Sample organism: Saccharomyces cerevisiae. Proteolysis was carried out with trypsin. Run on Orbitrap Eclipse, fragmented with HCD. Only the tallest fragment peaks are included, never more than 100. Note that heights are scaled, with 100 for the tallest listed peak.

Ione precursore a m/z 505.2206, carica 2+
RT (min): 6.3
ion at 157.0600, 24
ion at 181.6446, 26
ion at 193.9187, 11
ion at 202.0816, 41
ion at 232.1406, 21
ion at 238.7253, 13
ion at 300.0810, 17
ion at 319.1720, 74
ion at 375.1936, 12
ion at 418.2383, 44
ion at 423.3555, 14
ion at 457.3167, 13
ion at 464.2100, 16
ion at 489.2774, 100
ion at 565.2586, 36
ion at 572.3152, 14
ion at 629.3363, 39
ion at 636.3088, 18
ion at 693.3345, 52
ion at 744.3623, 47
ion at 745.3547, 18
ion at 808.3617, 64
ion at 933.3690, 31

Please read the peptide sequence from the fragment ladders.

The precursor m/z of 505.2206 at charge 2+ translates to a neutral mass of 1008.427 Da.

From a start of water plus a proton (19.018), the y ions read from the C-terminal end:
y2 232.1406: +213.1228 = a mass that would fit G + R, or N + V
y3 319.1720: +87.0314 = S
y4 418.2383: +99.0663 = V
y5 489.2774: +71.0391 = A
y6 636.3088: +147.0314 = M(+15.99)
y7 693.3345: +57.0257 = G
y8 808.3617: +115.0272 = D
Final y -> MH+: 201.07 = a mass that would fit N + S

From these steps alone: [201.07 Da]DGM(ox)AVS[213.1228 Da].

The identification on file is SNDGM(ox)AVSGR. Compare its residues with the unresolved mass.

The gap of 201.07 is SN, calculated 201.075.
The gap of 213.1228 is GR, calculated 213.123.
Whole peptide: calculated 1008.429 Da, measured 1008.427.

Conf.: confident
Assignments: 232.1406 (y2) | 319.1720 (y3) | 418.2383 (y4) | 489.2774 (y5) | 636.3088 (y6) | 693.3345 (y7) | 808.3617 (y8) | 202.0816 (b2) | 572.3152 (y6-CH4SO) | 629.3363 (y7-CH4SO) | 744.3623 (y8-CH4SO) | 300.0810 (b3-NH3)